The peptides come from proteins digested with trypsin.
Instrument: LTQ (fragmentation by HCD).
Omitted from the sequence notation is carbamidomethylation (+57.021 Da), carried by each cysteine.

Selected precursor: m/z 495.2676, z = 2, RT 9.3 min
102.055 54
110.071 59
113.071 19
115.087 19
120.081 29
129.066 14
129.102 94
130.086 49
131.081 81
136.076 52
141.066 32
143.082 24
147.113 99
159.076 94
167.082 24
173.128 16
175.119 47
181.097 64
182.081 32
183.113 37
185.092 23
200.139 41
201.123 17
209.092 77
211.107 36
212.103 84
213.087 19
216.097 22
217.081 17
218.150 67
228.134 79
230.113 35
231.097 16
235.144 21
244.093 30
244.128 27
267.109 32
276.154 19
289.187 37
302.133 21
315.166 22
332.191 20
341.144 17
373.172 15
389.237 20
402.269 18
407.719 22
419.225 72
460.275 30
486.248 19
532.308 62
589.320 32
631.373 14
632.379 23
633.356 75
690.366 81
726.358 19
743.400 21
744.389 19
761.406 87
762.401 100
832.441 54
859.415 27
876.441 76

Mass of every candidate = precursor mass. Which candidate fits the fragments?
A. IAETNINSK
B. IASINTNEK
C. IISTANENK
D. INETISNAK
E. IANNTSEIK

D. b and y ions matched in the spectrum: 2 for A, 3 for B, 2 for C, 9 for D and 3 for E.

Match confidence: 0.99
Fragment matches: 147.113: y1; 218.150: y2; 332.191: y3; 419.225: y4; 532.308: y5; 633.356: y6; 762.401: y7; 876.441: y8; 228.134: b2; 129.102: y1-H2O; 130.086: y1-NH3; 201.123: y2-NH3; 315.166: y3-NH3; 744.389: y7-H2O; 859.415: y8-NH3; 211.107: b2-NH3; 200.139: a2; 102.055: imm E
Likely co-fragmented peptide: ASAATEAIEK/2 at m/z 495.76, with 159.076: b2; 230.113: b3; 276.154: y2; 389.237: y3; 460.275: y4; 589.320: y5; 690.366: y6; 761.406: y7; 832.441: y8